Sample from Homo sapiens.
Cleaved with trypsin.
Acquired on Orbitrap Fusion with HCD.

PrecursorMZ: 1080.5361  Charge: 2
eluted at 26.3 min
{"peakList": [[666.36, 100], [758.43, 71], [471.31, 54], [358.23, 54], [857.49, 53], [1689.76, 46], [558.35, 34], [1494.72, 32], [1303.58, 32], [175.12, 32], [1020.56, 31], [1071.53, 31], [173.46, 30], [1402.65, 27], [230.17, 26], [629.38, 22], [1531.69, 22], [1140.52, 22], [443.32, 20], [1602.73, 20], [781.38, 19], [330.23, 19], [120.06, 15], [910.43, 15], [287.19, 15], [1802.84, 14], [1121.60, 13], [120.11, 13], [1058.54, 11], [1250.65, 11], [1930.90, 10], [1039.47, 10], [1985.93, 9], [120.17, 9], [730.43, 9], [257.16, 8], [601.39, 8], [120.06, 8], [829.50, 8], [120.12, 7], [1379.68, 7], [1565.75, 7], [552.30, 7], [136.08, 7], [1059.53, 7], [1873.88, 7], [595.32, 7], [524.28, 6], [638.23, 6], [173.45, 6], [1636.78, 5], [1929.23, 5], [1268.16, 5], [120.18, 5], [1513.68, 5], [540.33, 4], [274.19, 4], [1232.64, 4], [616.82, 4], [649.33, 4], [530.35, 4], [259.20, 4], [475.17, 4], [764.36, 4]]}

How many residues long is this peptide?
The peptide has 18 residues.

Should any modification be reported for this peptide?
Yes, namely a TMT 6/10/11-plex tag on the N-terminus.

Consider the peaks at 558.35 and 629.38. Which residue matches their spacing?
They sit 71.03 apart, and that matches alanine (A) (residue mass 71.04).

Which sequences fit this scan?
[TMT6plex]-GAISAEVYTEEDAASYVR, secure

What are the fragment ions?
666.36 y6
758.43 b6
471.31 b3
358.23 b2
857.49 b7
1689.76 y15
558.35 b4
1494.72 b12
1303.58 y11
175.12 y1
1020.56 b8
1071.53 parent-H2O^2
1402.65 y12
230.17 whole tag
629.38 b5
1531.69 y13
1140.52 y10
443.32 a3
1602.73 y14
781.38 y7
330.23 a2
910.43 y8
287.19 b1
1802.84 y16
1121.60 b9
1250.65 b10
1039.47 y9
730.43 a6
257.16 y2-NH3
601.39 a5
829.50 a7
1379.68 b11
1565.75 b13
136.08 immonium Y
1873.88 y17
595.32 y5
524.28 y4
1636.78 b14
1513.68 y13-H2O
540.33 b4-H2O
274.19 y2
1232.64 b10-H2O
649.33 y6-NH3
530.35 a4
259.20 a1
475.17 int(TEED)
764.36 y7-NH3